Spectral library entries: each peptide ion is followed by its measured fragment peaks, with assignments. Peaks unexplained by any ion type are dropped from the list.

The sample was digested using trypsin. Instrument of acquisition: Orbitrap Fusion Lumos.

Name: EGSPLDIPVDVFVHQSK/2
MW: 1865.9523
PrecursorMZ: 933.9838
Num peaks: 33
110.07 51 immonium H
129.10 30 y1-H2O
169.06 22 b2-H2O
183.15 115 PL-CO internal
185.09 55 SP internal
211.14 71 PL internal
256.09 41 b3-H2O
266.12 90 HQ internal
312.15 69 PVD internal
326.17 832 PLD internal
344.19 34 y3-H2O
353.14 73 b4-H2O
362.20 72 y3
413.20 103 SPLD internal
439.25 33 PLDI internal
466.23 66 b5-H2O
481.25 40 y4-H2O
484.24 43 b5
499.26 368 y4
558.29 106 PVDVF internal
581.25 57 b6-H2O
598.33 72 y5
599.27 81 b6
657.36 78 PVDVFV internal
694.34 62 b7-H2O
745.40 92 y6
844.47 93 y7
959.49 67 y8
1137.59 58 y10-H2O
1138.59 74 y10-NH3
1155.61 999 y10
1268.70 95 y11
1383.72 81 y12
Estimated confidence: 99%

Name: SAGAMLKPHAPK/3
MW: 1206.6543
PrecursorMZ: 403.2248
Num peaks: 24
104.05 192 immonium M
129.10 999 y1-H2O
130.09 762 y1-NH3
131.08 939 a2
147.11 925 y1
159.08 258 b2
200.10 45 AGA internal
216.10 96 b3
226.15 125 y2-H2O
244.16 433 y2
260.11 177 GAM internal
306.16 189 PHA internal
373.19 36 GAML internal
395.75 43 y7++
397.22 74 prec-H2O+++
434.25 148 y4-H2O
452.26 97 y4
549.31 553 y5
660.38 701 y6-NH3
677.41 273 y6
790.49 151 y7
921.53 124 y8
992.57 52 y9
1049.59 163 y10
Estimated confidence: 99%

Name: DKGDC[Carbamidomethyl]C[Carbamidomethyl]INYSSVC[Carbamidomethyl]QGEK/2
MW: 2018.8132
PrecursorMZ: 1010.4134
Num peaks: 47
129.10 583 y1-H2O
130.09 126 y1-NH3
133.04 185 immonium C(cam)
147.11 240 y1
226.12 280 b2-H2O
244.13 113 b2
258.14 115 y2-H2O
276.06 53 DC[Carbamidomethyl] internal
276.16 74 y2
278.11 69 NY internal
283.14 87 b3-H2O
289.10 188 C[Carbamidomethyl]Q internal
301.15 128 b3
315.13 59 QGE internal
321.07 85 C[Carbamidomethyl]C[Carbamidomethyl] internal
333.09 130 GDC[Carbamidomethyl] internal
333.18 489 y3
346.12 122 C[Carbamidomethyl]QG internal
388.16 66 C[Carbamidomethyl]IN internal
398.16 67 b4-H2O
416.18 340 b4
434.16 121 C[Carbamidomethyl]C[Carbamidomethyl]I internal
443.22 125 y4-H2O
444.21 264 y4-NH3
461.24 240 y4
475.16 127 C[Carbamidomethyl]QGE internal
576.20 114 b5
604.24 165 y5-NH3
621.27 999 y5
720.34 273 y6
736.23 131 b6
807.37 468 y7
821.33 222 a7
849.32 257 b7
894.40 721 y8
963.37 207 b8
1057.47 309 y9
1109.41 56 b9-NH3
1154.48 81 y10-NH3
1171.50 720 y10
1284.58 212 y11
1300.50 54 b11
1444.61 118 y12
1604.63 84 y13
1776.70 59 y15
1904.79 90 y16
2019.82 541 prec
Estimated confidence: 99%

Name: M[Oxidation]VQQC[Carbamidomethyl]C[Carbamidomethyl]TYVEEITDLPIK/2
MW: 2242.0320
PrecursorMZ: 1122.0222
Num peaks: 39
101.07 154 immonium Q
129.10 77 y1-H2O
130.09 44 y1-NH3
133.04 90 immonium C(cam)
147.11 242 y1
183.15 277 LP-CO internal
211.14 207 LP internal
215.14 53 IT internal
219.12 628 a2
243.13 51 EI internal
247.11 228 b2
257.12 151 QQ internal
259.09 59 EE internal
260.20 75 y2
289.10 56 QC[Carbamidomethyl] internal
311.17 234 b3-CH4SO
321.07 50 C[Carbamidomethyl]C[Carbamidomethyl] internal
330.16 66 ITD internal
357.25 999 y3
358.16 63 VEE internal
375.17 514 b3
417.16 67 QQC[Carbamidomethyl] internal
422.12 50 C[Carbamidomethyl]C[Carbamidomethyl]T internal
439.23 49 b4-CH4SO
470.33 487 y4
503.23 116 b4
585.18 57 C[Carbamidomethyl]C[Carbamidomethyl]TY internal
585.36 107 y5
663.26 62 b5
686.41 198 y6
799.49 193 y7
806.26 81 b6-NH3
906.33 45 b7-H2O
924.33 95 b7
928.53 171 y8
1057.58 251 y9
1156.65 273 y10
1319.70 248 y11
1420.75 130 y12
Estimated confidence: 99%

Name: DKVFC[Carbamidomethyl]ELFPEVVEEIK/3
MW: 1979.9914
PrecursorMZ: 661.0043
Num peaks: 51
102.05 16 immonium E
120.08 494 immonium F
129.10 52 y1-H2O
130.09 20 y1-NH3
133.04 20 immonium C(cam)
147.11 59 y1
171.15 14 VV-CO internal
199.14 16 VV internal
227.10 190 b2-NH3
229.12 26 EV internal
244.13 27 b2
245.13 17 FP internal
259.09 25 EE internal
260.20 116 y2
290.08 55 C[Carbamidomethyl]E internal
308.11 24 FC[Carbamidomethyl] internal
325.19 22 b3-H2O
326.17 186 b3-NH3
343.20 26 b3
358.16 60 VEE internal
371.23 35 y3-H2O
389.24 32 y3
390.17 14 b6++
403.16 40 C[Carbamidomethyl]EL internal
425.24 62 PEVV internal
437.15 42 FC[Carbamidomethyl]E internal
457.23 56 EVVE internal
471.25 16 VEEI internal
490.26 63 b4
500.27 25 y4-H2O
518.28 91 y4
536.22 22 VFC[Carbamidomethyl]E internal
545.29 17 y9++
550.23 53 FC[Carbamidomethyl]EL internal
554.28 68 PEVVE internal
617.35 155 y5
650.29 43 b5
655.33 22 prec-NH3+++
683.32 175 PEVVEE internal
716.42 241 y6
761.33 18 b6-H2O
779.34 266 b6
827.45 24 y7-H2O
845.46 184 y7
874.41 37 b7-H2O
892.42 307 b7
924.50 21 y8-H2O
942.51 999 y8
1011.50 22 a8
1039.49 117 b8
1089.58 50 y9
Estimated confidence: 99%